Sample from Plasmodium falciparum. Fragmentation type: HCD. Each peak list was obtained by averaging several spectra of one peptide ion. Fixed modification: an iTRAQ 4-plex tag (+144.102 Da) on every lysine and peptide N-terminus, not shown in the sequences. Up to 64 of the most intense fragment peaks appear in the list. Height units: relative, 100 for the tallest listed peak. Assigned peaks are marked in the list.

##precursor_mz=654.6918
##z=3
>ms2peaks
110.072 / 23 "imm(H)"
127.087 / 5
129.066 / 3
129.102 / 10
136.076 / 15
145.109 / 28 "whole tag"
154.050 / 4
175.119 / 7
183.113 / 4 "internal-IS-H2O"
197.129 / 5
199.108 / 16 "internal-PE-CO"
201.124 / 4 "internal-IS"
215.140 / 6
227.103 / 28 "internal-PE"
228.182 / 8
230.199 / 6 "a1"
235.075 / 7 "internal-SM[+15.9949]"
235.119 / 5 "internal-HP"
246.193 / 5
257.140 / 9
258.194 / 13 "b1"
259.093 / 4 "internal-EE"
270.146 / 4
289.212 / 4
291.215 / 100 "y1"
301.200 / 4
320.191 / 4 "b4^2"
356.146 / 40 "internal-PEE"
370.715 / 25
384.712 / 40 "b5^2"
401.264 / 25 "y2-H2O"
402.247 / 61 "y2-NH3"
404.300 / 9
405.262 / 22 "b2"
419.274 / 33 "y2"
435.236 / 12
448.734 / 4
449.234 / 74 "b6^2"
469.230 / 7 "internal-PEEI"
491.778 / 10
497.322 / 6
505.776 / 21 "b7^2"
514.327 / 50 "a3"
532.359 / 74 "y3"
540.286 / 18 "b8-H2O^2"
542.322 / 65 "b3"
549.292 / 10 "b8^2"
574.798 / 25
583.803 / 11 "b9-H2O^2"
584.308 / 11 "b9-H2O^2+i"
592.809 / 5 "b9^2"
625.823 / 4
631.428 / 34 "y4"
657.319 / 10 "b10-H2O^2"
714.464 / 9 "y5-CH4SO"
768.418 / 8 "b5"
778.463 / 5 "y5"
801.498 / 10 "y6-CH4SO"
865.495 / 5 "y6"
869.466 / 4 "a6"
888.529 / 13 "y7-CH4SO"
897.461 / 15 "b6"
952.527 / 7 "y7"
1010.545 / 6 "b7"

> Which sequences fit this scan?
{"LFHPEEISSM[+15.9949]VLQK": "99%"}

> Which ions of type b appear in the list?
b1, b2, b3, b4, b5, b6, b7, b8 and b9.

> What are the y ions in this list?
y1, y2, y3, y4, y5, y6 and y7.

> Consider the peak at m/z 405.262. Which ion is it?
m/z 405.262 corresponds to b2, i.e. the first 2 residues (LF), charge 1+.